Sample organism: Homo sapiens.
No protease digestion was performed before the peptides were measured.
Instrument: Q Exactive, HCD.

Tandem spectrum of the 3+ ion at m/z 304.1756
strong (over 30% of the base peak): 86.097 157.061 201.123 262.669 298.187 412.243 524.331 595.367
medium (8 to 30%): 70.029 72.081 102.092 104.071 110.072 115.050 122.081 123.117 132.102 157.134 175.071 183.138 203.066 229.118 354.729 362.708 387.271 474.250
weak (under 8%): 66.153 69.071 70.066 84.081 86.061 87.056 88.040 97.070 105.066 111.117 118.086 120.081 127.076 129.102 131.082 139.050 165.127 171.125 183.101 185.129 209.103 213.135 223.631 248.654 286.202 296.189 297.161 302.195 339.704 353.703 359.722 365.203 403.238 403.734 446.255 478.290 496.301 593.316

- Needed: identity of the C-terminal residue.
  V, valine.

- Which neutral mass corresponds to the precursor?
  Applying (m/z − 1.00728) × 3 yields 909.505 Da.

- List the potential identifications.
  SDIAHRIV
Chance of being right: 99%
Also possible: none in contention

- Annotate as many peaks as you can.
  immonium V (72.081), immonium L/I (86.097), immonium D (88.040), immonium H (110.072), y_1 (118.086), IA-CO internal (157.134), a_2 (175.071), IA internal (185.129), DI-CO internal (201.123), b_2 (203.066), AH internal (209.103), DI internal (229.118), y_4++ (262.669), y_5++ (298.187), y_6++ (354.729), AHR internal (365.203), y_3 (387.271), y_7-H2O++ (403.238), y_7++ (412.243), IAHR internal (478.290), y_4 (524.331), y_5 (595.367)

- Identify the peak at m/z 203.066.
  m/z 203.066, ion b_2, the first 2 residues (SD), charge 1+.

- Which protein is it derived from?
  Fructose-bisphosphate aldolase A (ALDOA, P04075), residues 17 to 24.